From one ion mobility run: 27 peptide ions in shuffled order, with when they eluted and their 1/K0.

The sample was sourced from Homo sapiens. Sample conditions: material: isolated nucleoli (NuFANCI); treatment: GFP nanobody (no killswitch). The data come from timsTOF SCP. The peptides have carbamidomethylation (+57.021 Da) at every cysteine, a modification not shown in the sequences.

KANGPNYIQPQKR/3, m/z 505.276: 12.4 min, 1/K0 0.785
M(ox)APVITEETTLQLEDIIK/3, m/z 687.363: 53.8 min, 1/K0 0.953
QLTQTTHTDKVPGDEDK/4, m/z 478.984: 13.0 min, 1/K0 0.799
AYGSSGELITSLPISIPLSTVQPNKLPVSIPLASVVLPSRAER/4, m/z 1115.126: 62.6 min, 1/K0 1.292
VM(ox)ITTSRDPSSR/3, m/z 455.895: 13.5 min, 1/K0 0.715
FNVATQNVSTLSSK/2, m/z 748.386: 28.8 min, 1/K0 1.002
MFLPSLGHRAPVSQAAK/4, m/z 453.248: 31.1 min, 1/K0 0.790
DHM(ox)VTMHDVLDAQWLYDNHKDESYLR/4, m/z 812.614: 42.8 min, 1/K0 0.993
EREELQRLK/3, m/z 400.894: 12.9 min, 1/K0 0.713
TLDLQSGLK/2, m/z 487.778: 28.6 min, 1/K0 0.796
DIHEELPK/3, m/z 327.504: 18.8 min, 1/K0 0.662
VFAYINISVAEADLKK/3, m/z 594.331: 45.4 min, 1/K0 0.887
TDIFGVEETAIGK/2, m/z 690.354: 41.2 min, 1/K0 0.963
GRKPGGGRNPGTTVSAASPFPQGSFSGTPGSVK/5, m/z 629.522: 29.0 min, 1/K0 0.945
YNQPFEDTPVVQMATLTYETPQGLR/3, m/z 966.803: 54.8 min, 1/K0 1.076
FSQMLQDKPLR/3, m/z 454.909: 25.5 min, 1/K0 0.766
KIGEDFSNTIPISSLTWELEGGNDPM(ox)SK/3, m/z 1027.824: 52.8 min, 1/K0 1.060
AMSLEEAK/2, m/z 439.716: 17.3 min, 1/K0 0.773
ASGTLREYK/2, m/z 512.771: 11.6 min, 1/K0 0.851
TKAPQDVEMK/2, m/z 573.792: 13.0 min, 1/K0 0.891
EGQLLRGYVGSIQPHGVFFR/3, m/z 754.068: 43.1 min, 1/K0 0.967
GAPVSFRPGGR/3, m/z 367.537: 18.9 min, 1/K0 0.690
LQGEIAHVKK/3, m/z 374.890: 12.1 min, 1/K0 0.702
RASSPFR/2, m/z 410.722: 12.0 min, 1/K0 0.757
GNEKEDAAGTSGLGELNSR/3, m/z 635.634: 20.7 min, 1/K0 0.825
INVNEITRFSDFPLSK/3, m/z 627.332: 46.3 min, 1/K0 0.829
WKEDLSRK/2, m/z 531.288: 12.8 min, 1/K0 0.841